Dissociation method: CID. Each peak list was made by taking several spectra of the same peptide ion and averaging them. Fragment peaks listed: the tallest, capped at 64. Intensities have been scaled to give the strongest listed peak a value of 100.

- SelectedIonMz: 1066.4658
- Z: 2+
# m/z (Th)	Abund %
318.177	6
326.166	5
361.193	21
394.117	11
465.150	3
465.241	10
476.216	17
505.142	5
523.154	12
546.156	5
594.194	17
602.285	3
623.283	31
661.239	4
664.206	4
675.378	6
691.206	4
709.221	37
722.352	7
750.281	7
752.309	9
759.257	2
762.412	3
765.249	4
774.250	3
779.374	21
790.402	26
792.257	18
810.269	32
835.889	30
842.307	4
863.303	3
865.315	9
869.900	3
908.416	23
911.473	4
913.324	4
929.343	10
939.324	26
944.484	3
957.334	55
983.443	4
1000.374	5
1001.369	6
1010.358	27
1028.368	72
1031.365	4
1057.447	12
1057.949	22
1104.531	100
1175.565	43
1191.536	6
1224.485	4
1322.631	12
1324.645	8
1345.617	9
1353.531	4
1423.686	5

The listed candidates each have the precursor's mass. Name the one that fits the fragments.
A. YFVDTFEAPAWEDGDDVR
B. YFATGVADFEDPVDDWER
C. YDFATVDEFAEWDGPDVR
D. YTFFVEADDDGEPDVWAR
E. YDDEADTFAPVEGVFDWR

E fits best.

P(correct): 0.99
Ion assignments:
- y(2)+, 361.19
- y(3)+, 476.22
- y(4)+, 623.28
- y(5)+, 722.35
- y(6)+, 779.37
- y(7)+, 908.42
- y(9)+, 1104.53
- y(10)+, 1175.57
- y(11)+, 1322.63
- y(12)+, 1423.69
- y(15)++, 869.90
- b(3)+, 394.12
- b(4)+, 523.15
- b(5)+, 594.19
- b(6)+, 709.22
- b(7)+, 810.27
- b(8)+, 957.33
- b(9)+, 1028.37
- b(11)+, 1224.49
- b(12)+, 1353.53
- b(4)-H2O+, 505.14
- b(6)-H2O+, 691.21
- b(7)-H2O+, 792.26
- b(8)-H2O+, 939.32
- b(9)-H2O+, 1010.36
- a(8)+, 929.34
- a(9)+, 1000.37
- prec-H2O++, 1057.45
- prec-NH3++, 1057.95
- int(PVE), 326.17
- a(9)+ 13C, 1001.37